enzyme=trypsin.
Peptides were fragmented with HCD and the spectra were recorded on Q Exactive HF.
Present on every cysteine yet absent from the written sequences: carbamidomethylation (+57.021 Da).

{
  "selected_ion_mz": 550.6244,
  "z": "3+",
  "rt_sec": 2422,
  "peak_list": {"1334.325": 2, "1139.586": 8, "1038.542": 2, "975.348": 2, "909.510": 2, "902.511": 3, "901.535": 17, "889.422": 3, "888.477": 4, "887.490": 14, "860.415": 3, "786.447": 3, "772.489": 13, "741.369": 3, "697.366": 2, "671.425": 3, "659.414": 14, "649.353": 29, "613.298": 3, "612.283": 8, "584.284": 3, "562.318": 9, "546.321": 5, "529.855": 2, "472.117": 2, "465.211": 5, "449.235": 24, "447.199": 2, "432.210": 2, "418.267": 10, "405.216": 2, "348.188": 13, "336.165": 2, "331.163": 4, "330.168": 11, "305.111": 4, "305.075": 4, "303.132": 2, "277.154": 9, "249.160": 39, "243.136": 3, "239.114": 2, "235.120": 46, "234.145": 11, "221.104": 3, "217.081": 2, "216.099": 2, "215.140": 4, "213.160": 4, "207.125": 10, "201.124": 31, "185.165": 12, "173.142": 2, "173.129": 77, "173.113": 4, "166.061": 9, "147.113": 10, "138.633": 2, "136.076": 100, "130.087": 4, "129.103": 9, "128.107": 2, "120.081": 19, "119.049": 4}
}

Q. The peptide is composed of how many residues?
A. Length: 14 residues.

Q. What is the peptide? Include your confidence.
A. YLPHTEFLSLTNSK
Confidence: firm, 99%
Not ruled out: none found

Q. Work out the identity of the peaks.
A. {"Imm-F": 120.08, "y1-H2O": 129.10, "y1-NH3": 130.09, "Imm-Y": 136.08, "y1": 147.11, "int(PH-CO)": 207.13, "int(LT)": 215.14, "int(TN)": 216.10, "int(HT-H2O)": 221.10, "y2": 234.15, "int(PH)": 235.12, "int(HT)": 239.11, "a2": 249.16, "b2": 277.15, "int(TNS)": 303.13, "y3-NH3": 331.16, "int(PHT)": 336.17, "y3": 348.19, "y4-NH3": 432.21, "y4": 449.24, "int(PHTE)": 465.21, "y5": 562.32, "y6": 649.35, "y8": 909.51, "y9": 1038.54, "y10": 1139.59}
Probably mixed in: SLEILQTAVK [z=2] - b2 201.12, b3 330.17, y4 418.27, y5 546.32, y7 772.49, y8 901.54